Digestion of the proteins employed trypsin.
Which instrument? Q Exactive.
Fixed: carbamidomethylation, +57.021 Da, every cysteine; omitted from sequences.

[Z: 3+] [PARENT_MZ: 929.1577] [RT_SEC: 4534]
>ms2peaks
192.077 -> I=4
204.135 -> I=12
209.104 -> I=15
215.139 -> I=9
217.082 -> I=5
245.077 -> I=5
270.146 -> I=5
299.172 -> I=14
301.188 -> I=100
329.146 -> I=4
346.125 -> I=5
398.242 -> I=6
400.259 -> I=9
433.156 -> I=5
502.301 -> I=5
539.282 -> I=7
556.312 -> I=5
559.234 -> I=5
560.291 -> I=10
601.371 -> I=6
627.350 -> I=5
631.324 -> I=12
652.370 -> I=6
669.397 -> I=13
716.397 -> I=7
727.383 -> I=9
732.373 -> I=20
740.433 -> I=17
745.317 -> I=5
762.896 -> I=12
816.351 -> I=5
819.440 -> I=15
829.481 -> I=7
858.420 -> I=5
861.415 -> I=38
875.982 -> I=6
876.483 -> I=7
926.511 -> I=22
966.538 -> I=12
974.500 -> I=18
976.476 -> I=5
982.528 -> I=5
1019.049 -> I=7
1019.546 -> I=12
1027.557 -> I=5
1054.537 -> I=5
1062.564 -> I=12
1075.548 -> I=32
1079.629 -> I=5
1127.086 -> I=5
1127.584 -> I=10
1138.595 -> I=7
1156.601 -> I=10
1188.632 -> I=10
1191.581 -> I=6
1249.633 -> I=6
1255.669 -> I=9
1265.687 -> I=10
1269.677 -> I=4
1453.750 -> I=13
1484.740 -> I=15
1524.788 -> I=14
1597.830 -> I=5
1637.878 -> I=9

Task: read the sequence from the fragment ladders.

The precursor ion (m/z 929.1577, charge 3+) has a neutral mass of 2784.451 Da.

With water plus a proton (19.018) as the starting point, the y ladder from the C-terminus reads:
y2 204.135: +185.117 = a gap consistent with G + K
y3 301.188: +97.053 = P
y4 400.259: +99.071 = V
y5 560.291: +160.032 = C(+57.02)
y6 631.324: +71.033 = A
y7 732.373: +101.049 = T
y8 861.415: +129.042 = E
y9 974.500: +113.085 = L/I
y10 1075.548: +101.048 = T
y11 1188.632: +113.084 = L/I
From the final y ion to the full peptide (MH+): 1596.83 = a gap, left open

b series, reading in from the N-terminus, initial value a proton (1.007):
b? 299.172: +298.165 = a gap, left open
b? 398.242: +99.070 = V
b? 556.312: +158.070 = a gap consistent with A + S, or G + T
b? 669.397: +113.085 = L/I
b? 740.433: +71.036 = A
b? 926.511: +186.078 = W
b? 1027.557: +101.046 = T
b? 1156.601: +129.044 = E
b? 1255.669: +99.068 = V
b? 1484.740: +229.071 = a gap consistent with D + N
b? 1597.830: +113.090 = L/I

Result: {298.165}V{158.070}LAWTEV{229.071}LLTLETACVP{185.117}, incomplete where a mass is shown. L stands for leucine or isoleucine, which have the same mass.

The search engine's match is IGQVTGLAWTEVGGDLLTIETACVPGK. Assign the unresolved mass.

Gap 298.165 -> IGQ (298.164)
Gap 158.070 -> TG (158.069)
Gap 229.071 -> GGD (229.070)
Gap 185.117 -> GK (185.116)
The peptide's calculated mass is 2784.437 Da.

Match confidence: near certain
Ion assignments: 204.135 y2 | 215.139 internal LT | 299.172 b3 | 301.188 y3 | 329.146 internal VGGD | 398.242 b4 | 400.259 y4 | 539.282 b6-NH3 | 556.312 b6 | 560.291 y5 | 631.324 y6 | 652.370 b7-NH3 | 669.397 b7 | 732.373 y7 | 740.433 b8 | 861.415 y8 | 926.511 b9 | 974.500 y9 | 1027.557 b10 | 1075.548 y10 | 1138.595 b11-H2O | 1156.601 b11 | 1188.632 y11 | 1255.669 b12 | 1484.740 b15 | 1597.830 b16
Probably mixed in: VSTDEESGQTIIAGMGELHLDVLVDR [z=3] - 502.301 y4 | 601.371 y5 | 716.397 y6 | 829.481 y7 | 966.538 y8 | 1079.629 y9 | 1265.687 y11 | 1453.750 y13 | 1524.788 y14 | 1637.878 y15